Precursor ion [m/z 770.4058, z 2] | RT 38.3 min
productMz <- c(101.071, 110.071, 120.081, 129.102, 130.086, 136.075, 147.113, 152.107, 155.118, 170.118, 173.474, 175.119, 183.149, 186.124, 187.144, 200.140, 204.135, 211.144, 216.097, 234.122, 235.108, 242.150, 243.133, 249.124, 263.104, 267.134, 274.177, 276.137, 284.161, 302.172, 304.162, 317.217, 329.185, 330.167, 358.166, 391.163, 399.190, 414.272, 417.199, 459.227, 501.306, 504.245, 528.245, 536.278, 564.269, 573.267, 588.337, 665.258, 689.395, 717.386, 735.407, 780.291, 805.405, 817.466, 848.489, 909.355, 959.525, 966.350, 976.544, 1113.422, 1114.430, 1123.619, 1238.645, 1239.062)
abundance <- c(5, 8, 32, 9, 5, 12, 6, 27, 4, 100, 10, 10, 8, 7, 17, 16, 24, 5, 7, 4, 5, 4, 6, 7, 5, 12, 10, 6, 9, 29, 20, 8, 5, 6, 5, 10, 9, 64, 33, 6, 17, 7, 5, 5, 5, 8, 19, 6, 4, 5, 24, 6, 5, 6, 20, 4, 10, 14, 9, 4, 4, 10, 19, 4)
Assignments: y1+ 147.11; y2+ 204.14; y3+ 317.22; y4+ 414.27; y5+ 501.31; y6+ 588.34; y7+ 735.41; y8+ 848.49; y9+ 976.54; y10+ 1123.62; y11+ 1238.65; b2+ 302.17; b3+ 417.20; b4+ 564.27; b6+ 805.41; y1-H2O+ 129.10; y1-NH3+ 130.09; y2-H2O+ 186.12; y9-NH3+ 959.53; b2-H2O+ 284.16; b3-H2O+ 399.19; a2+ 274.18; int(PL-CO) 183.15; int(PL) 211.14; int(FS) 235.11; int(QL) 242.15; int(DF) 263.10; int(FQ) 276.14; int(K[hydroxyisobutyryl]D) 330.17; int(DFQ) 391.16; int(DFQL) 504.25; imm(Q) 101.07; imm(F) 120.08
Proposed sequence: SK[hydroxyisobutyryl]DFQLFSSPLGK, 90%
Chemical formula: C71H110N16O22; Monoisotopic mass: 1538.7981 Da; Precursor error: -0.7 ppm; Explained intensity: 56%; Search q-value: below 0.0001; Protein: Serotransferrin (Tf, Q921I1); Precursor neutral mass: 1538.797 Da; Residues whose order the peaks leave open: S1-K2

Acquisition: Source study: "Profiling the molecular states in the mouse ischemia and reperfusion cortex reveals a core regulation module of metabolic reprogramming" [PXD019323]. Sample: Mus musculus. Protease: trypsin. Spectra from Q Exactive Plus, fragmentation method HCD.